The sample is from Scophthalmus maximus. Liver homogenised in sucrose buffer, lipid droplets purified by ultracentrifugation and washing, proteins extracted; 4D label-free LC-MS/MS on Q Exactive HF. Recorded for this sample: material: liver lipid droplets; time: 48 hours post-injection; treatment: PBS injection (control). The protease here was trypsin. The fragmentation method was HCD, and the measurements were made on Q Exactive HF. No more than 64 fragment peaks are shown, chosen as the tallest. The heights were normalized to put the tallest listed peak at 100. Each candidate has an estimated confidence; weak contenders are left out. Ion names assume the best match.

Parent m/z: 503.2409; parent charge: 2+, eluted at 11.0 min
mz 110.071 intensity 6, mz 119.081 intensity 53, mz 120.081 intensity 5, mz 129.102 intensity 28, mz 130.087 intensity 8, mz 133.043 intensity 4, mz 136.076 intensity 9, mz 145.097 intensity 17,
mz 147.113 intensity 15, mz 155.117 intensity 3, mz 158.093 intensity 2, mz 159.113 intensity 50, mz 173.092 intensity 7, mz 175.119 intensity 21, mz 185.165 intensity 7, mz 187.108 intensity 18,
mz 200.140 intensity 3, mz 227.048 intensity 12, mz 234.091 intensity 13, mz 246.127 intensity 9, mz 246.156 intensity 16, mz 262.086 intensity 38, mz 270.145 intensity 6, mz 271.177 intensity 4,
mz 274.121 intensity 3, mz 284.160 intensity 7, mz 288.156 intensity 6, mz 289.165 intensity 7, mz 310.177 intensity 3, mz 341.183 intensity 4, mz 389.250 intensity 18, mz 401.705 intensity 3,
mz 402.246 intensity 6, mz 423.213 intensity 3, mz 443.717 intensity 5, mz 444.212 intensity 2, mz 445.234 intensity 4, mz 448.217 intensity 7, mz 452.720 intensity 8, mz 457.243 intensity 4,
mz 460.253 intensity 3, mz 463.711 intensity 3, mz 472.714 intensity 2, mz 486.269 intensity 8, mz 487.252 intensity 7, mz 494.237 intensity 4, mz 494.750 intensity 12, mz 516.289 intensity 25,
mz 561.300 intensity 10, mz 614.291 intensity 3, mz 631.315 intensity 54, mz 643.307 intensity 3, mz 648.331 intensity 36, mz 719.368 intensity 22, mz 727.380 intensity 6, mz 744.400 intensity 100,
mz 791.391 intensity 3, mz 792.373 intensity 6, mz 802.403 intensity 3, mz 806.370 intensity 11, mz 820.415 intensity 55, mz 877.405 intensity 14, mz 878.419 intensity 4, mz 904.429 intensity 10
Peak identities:
  175.119 y1
  289.165 y2
  402.246 y3
  516.289 y4
  631.315 y5
  744.400 y6
  904.429 y7
  452.720 y7++
  262.086 b2
  158.093 y1-NH3
  614.291 y5-NH3
  727.380 y6-NH3
  443.717 y7-H2O++
  234.091 a2
  494.237 prec-H2O++
  133.043 C(cam) immonium
Possible peptides:
- TC(cam)LDNLNR | confident
Modified residues: carbamidomethylation on C2
Calculated monoisotopic mass: 1004.4709 Da
Precursor mass error: -3.7 ppm
Share of listed intensity explained: 36%
Bond coverage: 7 of 7